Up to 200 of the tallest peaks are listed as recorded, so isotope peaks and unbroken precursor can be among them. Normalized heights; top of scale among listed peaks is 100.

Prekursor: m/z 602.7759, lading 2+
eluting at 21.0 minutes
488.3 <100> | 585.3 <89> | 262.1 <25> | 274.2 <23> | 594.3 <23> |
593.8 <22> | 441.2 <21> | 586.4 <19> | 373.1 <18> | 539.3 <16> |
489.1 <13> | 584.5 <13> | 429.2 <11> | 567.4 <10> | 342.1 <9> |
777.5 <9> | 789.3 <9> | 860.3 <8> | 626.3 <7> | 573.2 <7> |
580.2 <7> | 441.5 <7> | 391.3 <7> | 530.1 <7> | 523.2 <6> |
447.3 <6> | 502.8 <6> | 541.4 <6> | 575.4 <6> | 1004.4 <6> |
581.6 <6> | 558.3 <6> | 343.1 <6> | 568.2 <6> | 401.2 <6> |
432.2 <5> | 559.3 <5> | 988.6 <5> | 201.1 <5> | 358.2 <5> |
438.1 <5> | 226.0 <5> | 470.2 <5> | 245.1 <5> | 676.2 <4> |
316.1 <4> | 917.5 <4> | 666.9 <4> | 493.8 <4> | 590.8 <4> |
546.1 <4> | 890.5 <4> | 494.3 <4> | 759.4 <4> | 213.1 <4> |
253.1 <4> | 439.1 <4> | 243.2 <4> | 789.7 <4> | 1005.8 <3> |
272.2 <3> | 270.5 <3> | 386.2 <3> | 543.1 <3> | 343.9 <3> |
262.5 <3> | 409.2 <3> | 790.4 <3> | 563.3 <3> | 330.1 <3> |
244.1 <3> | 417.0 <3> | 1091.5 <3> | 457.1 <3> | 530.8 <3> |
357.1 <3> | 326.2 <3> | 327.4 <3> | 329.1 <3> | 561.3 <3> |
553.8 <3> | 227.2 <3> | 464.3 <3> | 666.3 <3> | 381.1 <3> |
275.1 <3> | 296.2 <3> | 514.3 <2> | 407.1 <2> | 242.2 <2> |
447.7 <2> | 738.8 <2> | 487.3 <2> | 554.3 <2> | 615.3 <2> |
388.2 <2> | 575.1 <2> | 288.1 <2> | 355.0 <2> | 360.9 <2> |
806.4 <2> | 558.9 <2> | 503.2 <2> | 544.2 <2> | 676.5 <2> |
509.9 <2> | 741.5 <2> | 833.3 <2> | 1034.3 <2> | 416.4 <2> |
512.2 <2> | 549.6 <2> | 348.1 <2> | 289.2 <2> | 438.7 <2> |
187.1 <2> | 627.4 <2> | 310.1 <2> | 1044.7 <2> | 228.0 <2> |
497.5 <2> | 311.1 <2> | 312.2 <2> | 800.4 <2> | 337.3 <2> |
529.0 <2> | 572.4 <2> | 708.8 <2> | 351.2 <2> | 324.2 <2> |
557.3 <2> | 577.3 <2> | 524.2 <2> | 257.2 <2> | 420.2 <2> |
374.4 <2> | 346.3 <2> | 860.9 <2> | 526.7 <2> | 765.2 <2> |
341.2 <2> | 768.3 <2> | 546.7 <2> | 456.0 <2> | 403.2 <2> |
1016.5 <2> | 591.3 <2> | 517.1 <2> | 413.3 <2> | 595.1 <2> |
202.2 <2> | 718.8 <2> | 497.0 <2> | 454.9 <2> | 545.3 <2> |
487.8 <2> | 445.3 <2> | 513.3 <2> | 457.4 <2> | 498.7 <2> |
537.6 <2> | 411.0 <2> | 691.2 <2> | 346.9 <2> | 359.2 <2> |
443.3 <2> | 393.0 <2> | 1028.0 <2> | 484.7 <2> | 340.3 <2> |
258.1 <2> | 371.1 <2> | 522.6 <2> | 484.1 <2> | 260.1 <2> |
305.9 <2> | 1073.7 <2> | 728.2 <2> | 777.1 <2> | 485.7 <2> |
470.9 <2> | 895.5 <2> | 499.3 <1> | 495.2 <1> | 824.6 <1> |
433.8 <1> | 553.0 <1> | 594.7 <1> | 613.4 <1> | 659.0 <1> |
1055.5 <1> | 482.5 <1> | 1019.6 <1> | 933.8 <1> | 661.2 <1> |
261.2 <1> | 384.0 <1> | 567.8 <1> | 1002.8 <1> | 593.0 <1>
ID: ISSGAYSTGSM[Oxidation]K (prob. 90%)
Modifications: oxidation on M11; Elemental formula: C49H81N13O20S; Matched intensity: 11%; Bond coverage: 9 of 11; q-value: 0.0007; From protein: ENTH domain-containing protein (AB1Y20_004142, A0AB34J5W1); Location: 171-182; Residues whose order the peaks leave open: S10-K12
Labelled peaks: 381.1 is y3, 438.1 is y4, 539.3 is y5, 626.3 is y6, 789.3 is y7, 860.3 is y8, 917.5 is y9, 1004.4 is y10, 1091.5 is y11, 201.1 is b2, 288.1 is b3, 666.3 is b7, 561.3 is b6-18, 806.4 is b9-18, 593.8 is precursor-18^2+, 627.4 is y6 isotope

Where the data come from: Sample from Prymnesium parvum. Sample details: strain: 12B1; material: lyophilized cell pellet; extract: tryptic peptides (urea/SDS lysate). The protein sample was treated with trypsin for digestion. Fragmentation was carried out by CID, with Orbitrap Fusion as the instrument. MS2 resolution: low (0.5 m/z tolerance).